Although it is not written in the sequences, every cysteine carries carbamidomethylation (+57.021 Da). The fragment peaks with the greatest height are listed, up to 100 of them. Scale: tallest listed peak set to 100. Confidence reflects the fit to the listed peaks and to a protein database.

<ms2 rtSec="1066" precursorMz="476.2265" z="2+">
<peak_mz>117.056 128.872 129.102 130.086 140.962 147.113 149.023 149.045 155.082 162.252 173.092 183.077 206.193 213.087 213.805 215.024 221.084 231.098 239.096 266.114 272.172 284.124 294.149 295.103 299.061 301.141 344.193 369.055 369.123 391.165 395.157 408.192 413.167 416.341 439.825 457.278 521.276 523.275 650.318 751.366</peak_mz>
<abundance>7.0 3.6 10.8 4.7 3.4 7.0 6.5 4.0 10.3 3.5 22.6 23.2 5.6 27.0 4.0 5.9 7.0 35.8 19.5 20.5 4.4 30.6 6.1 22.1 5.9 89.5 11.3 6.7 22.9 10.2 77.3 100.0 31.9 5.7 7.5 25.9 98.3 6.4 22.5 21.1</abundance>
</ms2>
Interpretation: EATEINM[+15.9949]K
Assignment confidence: 0.99
Formula: C38H66N10O16S
Theoretical neutral mass: 950.4379 Da
Error: +0.6 ppm
Explained intensity: 58%
Cleavages seen: 6 of 7
From protein: Leucine-rich repeat-containing protein 49 (LRRC49, Q8IUZ0)
Protein's organism: Homo sapiens
Stretches of unproven order: E1-A2
Peak identities:
408.192  y3
521.276  y4
231.098  int(TE)
413.167  b4-H2O
284.124  b3-H2O
213.087  int(TE-H2O)
457.278  y4-CH4SO
183.077  b2-H2O
173.092  a2
650.318  y5
751.366  y6
344.193  y3-CH4SO
129.102  y1-H2O
391.165  y3-NH3
147.113  y1
294.149  y2
130.086  y1-NH3

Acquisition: The biological source of the sample is Homo sapiens. The proteins had been digested by trypsin. Fragmentation mode: HCD.